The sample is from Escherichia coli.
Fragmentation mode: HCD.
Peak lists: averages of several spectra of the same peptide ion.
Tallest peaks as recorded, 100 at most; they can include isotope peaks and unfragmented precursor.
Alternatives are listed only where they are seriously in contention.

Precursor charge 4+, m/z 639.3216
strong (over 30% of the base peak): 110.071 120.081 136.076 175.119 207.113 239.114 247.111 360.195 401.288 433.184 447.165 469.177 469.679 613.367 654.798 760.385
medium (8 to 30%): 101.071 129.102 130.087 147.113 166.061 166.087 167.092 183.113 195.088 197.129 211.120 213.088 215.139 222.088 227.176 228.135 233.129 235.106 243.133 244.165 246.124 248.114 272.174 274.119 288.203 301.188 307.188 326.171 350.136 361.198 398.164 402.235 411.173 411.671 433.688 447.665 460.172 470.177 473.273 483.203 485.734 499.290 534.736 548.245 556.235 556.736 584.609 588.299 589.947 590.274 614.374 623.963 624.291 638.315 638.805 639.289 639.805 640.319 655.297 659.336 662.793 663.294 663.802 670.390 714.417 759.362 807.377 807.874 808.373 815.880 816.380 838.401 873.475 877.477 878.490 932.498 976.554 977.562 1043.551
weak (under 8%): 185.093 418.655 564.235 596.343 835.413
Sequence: IELSSAQQTDVNLPYITADATGPK with a sodium ion in place of a proton (+21.982 Da); the site is not settled
Assignment confidence: 90%
Other contenders: none in contention
Source protein: Chaperone protein DnaK (dnaK, P0A6Y8) | Protein positions: 271-294 | Organism: Escherichia coli
Fragment ions: imm. Q = 101.071, y1-H2O = 129.102, y1-NH3 = 130.087, imm. Y = 136.076, y1 = 147.113, a2 = 215.139, y5-H2O++ = 228.135, b2 = 243.133, y2 = 244.165, y3 = 301.188, y4 = 402.235, y5 = 473.273, y6 = 588.299, y7 = 659.336, y8 = 760.385, y9 = 873.475